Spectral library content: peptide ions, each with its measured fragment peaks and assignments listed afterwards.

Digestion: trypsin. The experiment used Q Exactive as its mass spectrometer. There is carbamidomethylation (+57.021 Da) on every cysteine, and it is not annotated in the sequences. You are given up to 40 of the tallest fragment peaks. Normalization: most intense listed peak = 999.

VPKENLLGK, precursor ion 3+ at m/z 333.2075
101.108 37 K immonium
120.081 97
129.103 999 y1-18
130.087 236 y1-17
136.076 65
141.103 32
147.113 272 y1
153.138 36
175.119 90
186.124 109 y2-18
187.108 45 y2-17
187.144 119
197.129 31 b2
197.165 35
204.135 454 y2
226.083 36
226.155 123
228.135 36
240.134 45
244.093 148
288.171 34
301.188 57
317.175 53
317.220 149 y3
339.169 62 int ENL-18
355.198 40 int PKE
357.177 139 int ENL
392.733 34 y7-17^2
430.302 34 y4
449.772 34 y8^2
451.266 44
457.277 41
468.248 61
544.346 54 y5
554.329 189
582.328 66 int PKENL
621.338 35
655.376 36 y6-18
673.391 162 y6
801.485 227 y7
Chance of being right: 99%

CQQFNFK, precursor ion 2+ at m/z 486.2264
101.072 581 Q immonium
102.056 248
110.072 128
116.017 193
120.082 643 F immonium
129.066 188
129.103 999 y1-18
130.087 281 y1-17
133.044 532 a1
136.076 178
144.012 151
147.113 385 y1
157.134 247
158.092 241
173.129 155
175.119 525
178.065 432
181.061 143
202.995 146
216.098 152
240.099 125
244.093 135
262.119 131
272.071 131 b2-17
294.182 222 y2
319.174 148
345.225 137
372.153 495
408.224 146 y3
447.234 233
459.268 177
488.234 168
546.299 198
555.293 161 y4
568.274 181
573.311 388
617.336 191
644.353 678
755.380 303
772.405 425
Chance of being right: 99%

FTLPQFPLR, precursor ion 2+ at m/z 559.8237
101.071 35 Q immonium
110.072 64
115.087 44
120.082 784 F immonium
129.103 140
130.066 87
136.076 146
143.118 31
147.113 49
157.134 37
175.120 186 y1
176.107 187
183.149 128 int LP-28
186.090 31
187.145 37
198.123 43 int PQ-28
201.123 92
211.144 28 int LP
221.129 184 a2
226.120 223 int PQ
229.118 28
231.113 416 b2-18
249.124 104 b2
315.178 36
338.182 34
368.229 92 y3-17
373.186 101 int PQF
379.222 78 y6^2
385.254 78 y3
442.370 58
515.298 45 y4-17
532.326 265 y4
568.271 37
643.360 28 y5-17
660.381 121 y5
715.339 36
757.437 999 y6
870.515 144 y7
958.408 31
1009.434 29
Chance of being right: 98%

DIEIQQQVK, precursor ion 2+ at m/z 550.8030
101.070 79 Q immonium
102.055 52 E immonium
104.054 93
110.071 36
120.081 79
129.066 71
129.102 117 y1-18
130.086 65 y1-17
136.076 101
138.054 45
141.103 54
147.113 78 y1
156.102 84
169.134 80
173.128 35
175.119 134
183.113 44
197.129 108
201.124 999 a2
215.139 162 int IE-28
217.136 48
229.118 178 b2
239.114 39
240.097 55
242.150 44 int IQ
243.133 34 int IE
246.180 33 y2
257.125 103 int QQ
304.162 59
353.183 32
358.161 50 b3
368.154 74
484.289 38 y8-18^2
485.270 70 y4-17
502.299 39 y4
596.267 71
613.329 84 y5-17
630.353 44 y5
743.439 58 y6
872.476 72 y7
Chance of being right: 99%

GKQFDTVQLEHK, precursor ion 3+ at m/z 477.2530
101.070 235 Q immonium
102.055 75 E immonium
110.072 656 H immonium
120.081 377 F immonium
129.102 999 y1-18
130.086 148 y1-17
136.076 53
147.113 186 y1
156.077 147
173.128 67
186.124 179 b2
221.103 89
222.124 54 b4-18^2
224.140 67
231.113 134
249.098 112 int EH-18
259.107 95
266.162 264 y2-18
266.927 50
267.108 174 int EH
284.172 398 y2
307.144 65
314.182 96 b3
353.182 61
360.913 78
378.923 92
380.194 64 b7-17^2
391.162 57 int QFD
395.205 138 y3-18
413.214 93 y3
444.225 54 b4-17
461.247 97 b4
491.225 82
509.238 79
526.293 137 y4
636.346 92 y5-18
637.333 295 y5-17
654.356 106 y5
659.313 72 b6-18
677.322 97 b6
Chance of being right: 99%